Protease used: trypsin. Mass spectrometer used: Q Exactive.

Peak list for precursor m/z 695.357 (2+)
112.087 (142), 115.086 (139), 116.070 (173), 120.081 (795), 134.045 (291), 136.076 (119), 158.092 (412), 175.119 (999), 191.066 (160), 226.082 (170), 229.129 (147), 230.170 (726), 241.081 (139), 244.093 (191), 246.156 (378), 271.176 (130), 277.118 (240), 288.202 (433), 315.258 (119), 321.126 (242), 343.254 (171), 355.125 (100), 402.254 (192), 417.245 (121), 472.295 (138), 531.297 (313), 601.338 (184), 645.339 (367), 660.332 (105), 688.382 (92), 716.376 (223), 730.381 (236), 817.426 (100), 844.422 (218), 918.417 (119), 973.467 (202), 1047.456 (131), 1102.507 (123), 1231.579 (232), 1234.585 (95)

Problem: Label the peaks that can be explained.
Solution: y1 +R at 175.12 | y2 +L at 288.20 | y3 +E at 417.25 | y5 +NE at 660.33 | y7 +EE at 918.42 | y8 +E at 1047.46 | b1 +(tmt)-L at 343.25 | b2 +E at 472.30 | b3 +E at 601.34 | b4 +E at 730.38 | b5 +N at 844.42 | b6 +E at 973.47 | b7 +E at 1102.51 | y1-NH3 at 158.09 | y2-NH3 at 271.18 | a1 at 315.26 | imm R-NH3 at 112.09 | whole tag at 230.17

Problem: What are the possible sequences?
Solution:
1. (tmt)-LEEENEELR - 0.99

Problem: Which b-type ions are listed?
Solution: b1, b2, b3, b4, b5, b6 and b7.